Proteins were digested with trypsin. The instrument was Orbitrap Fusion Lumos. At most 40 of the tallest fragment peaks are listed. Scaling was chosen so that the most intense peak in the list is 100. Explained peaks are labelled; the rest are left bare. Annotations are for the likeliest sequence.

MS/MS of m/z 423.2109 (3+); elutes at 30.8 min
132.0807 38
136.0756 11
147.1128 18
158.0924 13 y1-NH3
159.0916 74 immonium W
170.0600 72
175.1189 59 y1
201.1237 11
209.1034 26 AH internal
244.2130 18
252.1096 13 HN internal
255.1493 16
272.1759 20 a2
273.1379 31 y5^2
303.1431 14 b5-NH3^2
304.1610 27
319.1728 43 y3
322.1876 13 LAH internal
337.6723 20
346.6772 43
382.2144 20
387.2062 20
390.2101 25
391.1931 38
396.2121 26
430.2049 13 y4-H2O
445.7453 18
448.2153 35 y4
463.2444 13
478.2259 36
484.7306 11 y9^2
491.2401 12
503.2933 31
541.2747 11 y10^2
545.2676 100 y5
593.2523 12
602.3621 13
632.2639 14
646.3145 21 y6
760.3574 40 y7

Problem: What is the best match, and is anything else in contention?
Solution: WLAHNTPEGSR
Probability: 99%